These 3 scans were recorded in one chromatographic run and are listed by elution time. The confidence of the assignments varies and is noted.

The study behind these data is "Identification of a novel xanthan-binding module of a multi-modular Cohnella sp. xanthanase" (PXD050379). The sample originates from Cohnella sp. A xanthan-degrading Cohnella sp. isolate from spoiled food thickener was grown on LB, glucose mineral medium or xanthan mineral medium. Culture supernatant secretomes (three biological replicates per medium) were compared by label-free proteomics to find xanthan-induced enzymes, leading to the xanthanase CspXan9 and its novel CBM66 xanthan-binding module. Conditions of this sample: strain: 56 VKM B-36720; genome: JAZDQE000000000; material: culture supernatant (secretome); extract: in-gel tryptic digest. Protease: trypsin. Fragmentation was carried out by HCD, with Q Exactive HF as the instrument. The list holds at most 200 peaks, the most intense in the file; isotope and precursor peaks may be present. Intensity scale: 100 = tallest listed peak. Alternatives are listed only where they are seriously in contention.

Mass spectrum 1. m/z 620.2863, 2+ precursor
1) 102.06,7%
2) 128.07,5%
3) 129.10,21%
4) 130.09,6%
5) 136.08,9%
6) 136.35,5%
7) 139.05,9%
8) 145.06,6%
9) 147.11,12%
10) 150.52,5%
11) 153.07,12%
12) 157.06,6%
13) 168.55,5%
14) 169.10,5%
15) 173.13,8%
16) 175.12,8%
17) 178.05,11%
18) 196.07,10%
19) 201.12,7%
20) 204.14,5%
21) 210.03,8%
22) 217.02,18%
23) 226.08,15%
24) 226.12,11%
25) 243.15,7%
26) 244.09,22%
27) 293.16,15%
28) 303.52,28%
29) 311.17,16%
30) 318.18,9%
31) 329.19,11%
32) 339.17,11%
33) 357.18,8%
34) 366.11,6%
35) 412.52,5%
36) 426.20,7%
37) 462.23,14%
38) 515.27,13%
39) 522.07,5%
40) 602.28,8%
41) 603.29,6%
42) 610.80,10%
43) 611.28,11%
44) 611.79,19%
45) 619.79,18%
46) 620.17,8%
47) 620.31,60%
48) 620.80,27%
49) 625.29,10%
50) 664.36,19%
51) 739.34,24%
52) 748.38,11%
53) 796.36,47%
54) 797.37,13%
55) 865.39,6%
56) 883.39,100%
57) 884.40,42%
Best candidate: [+42.0106]-GGSISGGGYGSGGGK (85%)
Modified residues: acetylation on the N-terminus
Chemical formula: C50H78N16O21
Error: +4.3 ppm
Protein: Keratin, type II cytoskeletal 2 epidermal (KRT2, P35908)
Fragment annotation:
129.10 y1-H2O+
130.09 y1-NH3+
136.08 imm(Y)
139.05 b2-H2O+
145.06 internal-GS
147.11 y1+
157.06 b2+
173.13 internal-SI-CO
201.12 internal-SI
204.14 y2+
226.08 b3-H2O+
243.15 y3-H2O+
244.09 b3+
318.18 y4+
329.19 a4+
339.17 b4-H2O+
357.18 b4+
426.20 b5-H2O+
462.23 y6+
611.28 precursor-H2O++
625.29 y7+
739.34 y9+
796.36 y10+
797.37 y10+ isotope
865.39 y11-H2O+
883.39 y11+
884.40 y11+ isotope

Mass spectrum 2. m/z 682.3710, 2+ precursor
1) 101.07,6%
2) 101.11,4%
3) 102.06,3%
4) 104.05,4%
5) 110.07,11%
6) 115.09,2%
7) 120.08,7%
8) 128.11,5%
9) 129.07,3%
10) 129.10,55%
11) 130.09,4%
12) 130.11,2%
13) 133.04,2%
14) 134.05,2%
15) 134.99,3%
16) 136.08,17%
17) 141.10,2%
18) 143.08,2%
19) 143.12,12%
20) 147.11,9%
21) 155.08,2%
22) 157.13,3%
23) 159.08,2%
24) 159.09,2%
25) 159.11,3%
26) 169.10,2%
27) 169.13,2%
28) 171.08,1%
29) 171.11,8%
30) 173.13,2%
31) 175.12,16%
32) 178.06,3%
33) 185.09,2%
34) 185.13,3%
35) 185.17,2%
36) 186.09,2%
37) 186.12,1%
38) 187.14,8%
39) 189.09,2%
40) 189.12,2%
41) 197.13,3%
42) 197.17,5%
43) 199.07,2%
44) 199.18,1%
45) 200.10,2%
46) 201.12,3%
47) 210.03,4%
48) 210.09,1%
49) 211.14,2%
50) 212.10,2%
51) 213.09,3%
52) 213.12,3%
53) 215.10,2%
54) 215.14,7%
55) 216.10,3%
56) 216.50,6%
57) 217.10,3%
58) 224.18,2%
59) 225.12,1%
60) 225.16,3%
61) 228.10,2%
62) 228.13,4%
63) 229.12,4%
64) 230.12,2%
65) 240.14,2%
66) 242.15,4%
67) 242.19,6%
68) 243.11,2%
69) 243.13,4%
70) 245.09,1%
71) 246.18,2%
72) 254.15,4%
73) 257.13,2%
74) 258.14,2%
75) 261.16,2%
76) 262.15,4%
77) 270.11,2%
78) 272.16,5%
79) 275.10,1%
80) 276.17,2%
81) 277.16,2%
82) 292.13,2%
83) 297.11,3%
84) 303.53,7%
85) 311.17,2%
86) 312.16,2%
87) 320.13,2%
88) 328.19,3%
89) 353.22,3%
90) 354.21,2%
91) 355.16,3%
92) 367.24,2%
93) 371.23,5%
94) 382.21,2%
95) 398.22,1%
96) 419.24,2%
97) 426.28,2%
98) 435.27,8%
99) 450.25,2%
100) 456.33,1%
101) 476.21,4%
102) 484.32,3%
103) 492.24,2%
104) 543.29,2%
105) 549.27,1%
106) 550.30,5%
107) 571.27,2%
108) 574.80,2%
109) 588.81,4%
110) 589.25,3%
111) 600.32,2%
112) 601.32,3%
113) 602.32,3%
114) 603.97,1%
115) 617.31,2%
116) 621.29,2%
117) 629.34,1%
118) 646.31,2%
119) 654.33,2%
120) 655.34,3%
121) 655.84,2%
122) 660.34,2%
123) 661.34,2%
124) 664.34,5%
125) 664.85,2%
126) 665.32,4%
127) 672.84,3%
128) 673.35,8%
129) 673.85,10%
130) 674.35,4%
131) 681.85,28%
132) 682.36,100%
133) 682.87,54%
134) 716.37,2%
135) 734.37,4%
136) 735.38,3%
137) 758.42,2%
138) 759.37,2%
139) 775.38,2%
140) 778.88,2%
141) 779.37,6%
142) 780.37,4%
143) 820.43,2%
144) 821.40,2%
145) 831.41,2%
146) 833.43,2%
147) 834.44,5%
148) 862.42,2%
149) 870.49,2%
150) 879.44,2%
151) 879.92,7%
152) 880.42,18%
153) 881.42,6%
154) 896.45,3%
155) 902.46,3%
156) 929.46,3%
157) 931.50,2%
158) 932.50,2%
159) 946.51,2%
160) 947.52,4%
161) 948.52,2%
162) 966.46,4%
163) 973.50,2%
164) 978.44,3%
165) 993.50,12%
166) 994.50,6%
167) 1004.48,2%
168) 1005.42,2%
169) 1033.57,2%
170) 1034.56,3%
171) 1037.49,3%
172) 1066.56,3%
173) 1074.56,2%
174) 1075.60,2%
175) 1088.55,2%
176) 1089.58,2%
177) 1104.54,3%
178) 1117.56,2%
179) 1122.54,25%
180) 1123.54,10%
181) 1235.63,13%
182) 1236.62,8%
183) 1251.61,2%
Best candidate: not identified

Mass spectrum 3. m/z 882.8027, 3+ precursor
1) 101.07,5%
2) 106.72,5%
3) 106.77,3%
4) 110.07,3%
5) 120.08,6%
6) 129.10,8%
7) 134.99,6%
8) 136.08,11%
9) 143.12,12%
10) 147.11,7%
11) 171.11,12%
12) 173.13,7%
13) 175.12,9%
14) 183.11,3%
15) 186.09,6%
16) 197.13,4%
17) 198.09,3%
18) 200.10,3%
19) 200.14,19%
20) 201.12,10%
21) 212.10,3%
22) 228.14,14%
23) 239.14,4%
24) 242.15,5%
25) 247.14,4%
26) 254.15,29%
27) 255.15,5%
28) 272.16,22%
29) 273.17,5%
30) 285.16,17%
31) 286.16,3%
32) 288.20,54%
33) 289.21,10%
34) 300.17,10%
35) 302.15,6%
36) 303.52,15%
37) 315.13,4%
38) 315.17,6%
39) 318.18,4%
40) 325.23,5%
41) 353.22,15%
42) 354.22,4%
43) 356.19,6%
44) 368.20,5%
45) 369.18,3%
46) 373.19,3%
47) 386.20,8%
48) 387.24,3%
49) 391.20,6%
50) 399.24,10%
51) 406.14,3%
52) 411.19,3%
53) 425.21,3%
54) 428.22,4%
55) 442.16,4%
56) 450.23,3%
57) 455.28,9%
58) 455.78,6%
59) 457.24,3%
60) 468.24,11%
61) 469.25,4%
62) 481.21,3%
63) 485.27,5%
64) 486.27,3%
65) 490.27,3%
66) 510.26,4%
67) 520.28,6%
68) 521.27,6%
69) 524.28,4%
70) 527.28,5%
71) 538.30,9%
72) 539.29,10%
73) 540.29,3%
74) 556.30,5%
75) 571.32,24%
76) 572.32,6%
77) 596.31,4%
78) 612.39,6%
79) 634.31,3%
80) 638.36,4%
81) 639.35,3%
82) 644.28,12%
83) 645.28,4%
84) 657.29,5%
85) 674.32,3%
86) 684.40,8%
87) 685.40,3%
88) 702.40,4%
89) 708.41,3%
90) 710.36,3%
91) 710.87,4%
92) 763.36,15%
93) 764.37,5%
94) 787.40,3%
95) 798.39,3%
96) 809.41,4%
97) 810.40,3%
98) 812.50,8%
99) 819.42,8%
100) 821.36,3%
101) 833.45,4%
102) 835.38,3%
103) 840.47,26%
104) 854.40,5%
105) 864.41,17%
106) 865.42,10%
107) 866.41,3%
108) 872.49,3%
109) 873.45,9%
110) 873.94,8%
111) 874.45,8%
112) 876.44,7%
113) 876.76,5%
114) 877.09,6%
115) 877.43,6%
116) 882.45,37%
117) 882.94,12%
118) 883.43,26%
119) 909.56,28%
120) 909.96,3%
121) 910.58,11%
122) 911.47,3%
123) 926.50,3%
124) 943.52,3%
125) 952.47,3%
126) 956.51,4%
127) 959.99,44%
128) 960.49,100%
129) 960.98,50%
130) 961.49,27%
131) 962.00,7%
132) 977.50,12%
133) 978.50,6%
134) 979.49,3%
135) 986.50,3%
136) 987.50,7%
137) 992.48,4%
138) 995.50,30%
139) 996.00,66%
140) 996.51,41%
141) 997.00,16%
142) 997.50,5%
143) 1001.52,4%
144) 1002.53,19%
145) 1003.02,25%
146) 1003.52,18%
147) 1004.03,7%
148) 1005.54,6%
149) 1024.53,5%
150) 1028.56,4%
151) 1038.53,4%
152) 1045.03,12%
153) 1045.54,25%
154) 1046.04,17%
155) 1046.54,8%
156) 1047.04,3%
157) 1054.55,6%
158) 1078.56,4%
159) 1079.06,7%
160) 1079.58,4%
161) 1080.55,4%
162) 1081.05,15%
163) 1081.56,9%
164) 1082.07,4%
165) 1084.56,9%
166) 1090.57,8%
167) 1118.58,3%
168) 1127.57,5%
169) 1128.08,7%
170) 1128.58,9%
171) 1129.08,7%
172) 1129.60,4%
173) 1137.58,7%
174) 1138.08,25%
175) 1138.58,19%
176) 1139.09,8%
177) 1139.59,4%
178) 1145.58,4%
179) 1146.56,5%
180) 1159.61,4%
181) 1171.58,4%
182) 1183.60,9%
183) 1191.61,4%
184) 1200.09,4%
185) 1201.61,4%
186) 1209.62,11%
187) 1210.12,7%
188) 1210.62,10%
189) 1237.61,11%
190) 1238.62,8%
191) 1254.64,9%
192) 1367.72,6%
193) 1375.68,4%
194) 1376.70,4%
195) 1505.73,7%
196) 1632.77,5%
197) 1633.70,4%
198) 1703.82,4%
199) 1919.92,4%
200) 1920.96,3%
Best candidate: GITVNAVAPGFIETDMTDKLPADLR selected as M+2 (99%)
Modified residues: none
Chemical formula: C116H190N30O38S
Protein: 3-oxoacyl-[acyl-carrier-protein] reductase (fabG, A0ABT6THG8)
Fragment annotation:
120.08 imm(F)
143.12 a2+
171.11 b2+
175.12 y1+
242.15 internal-AVA
254.15 b3-H2O+
255.15 b3-H2O+ isotope
272.16 b3+
273.17 b3+ isotope
285.16 internal-VNA
286.16 internal-VNA isotope
288.20 y2+
289.21 y2+ isotope
302.15 internal-PGF
315.17 internal-TVN
353.22 b4-H2O+
354.22 b4-H2O+ isotope
356.19 internal-NAVA
373.19 internal-APGF
386.20 y3-NH3+
457.24 y4-NH3+
468.24 b5-NH3+
469.25 b5-NH3+ isotope
485.27 b5+
486.27 b5+ isotope
538.30 b6-H2O+
539.29 b6-NH3+
556.30 b6+
571.32 y5+
572.32 y5+ isotope
638.36 b7-NH3+
684.40 y6+
685.40 y6+ isotope
708.41 b8-H2O+
809.41 y14++
812.50 y7+
876.44 precursor-NH3+++
911.47 y16++
959.99 y17++
960.49 y17++ isotope
960.98 y17++ 2nd isotope
961.49 y17++ 3rd isotope
986.50 y18-H2O++
995.50 y18++
996.00 y18++ isotope
996.51 y18++ 2nd isotope
997.00 y18++ 3rd isotope
1028.56 y9+
1045.03 y19++
1045.54 y19++ isotope
1046.04 y19++ 2nd isotope
1046.54 y19++ 3rd isotope
1080.55 y20++
1081.05 y20++ isotope
1081.56 y20++ 2nd isotope
1082.07 y20++ 3rd isotope
1137.58 y21++
1138.08 y21++ isotope
1138.58 y21++ 2nd isotope
1139.09 y21++ 3rd isotope
1159.61 y10+
1237.61 y23++
1375.68 y12+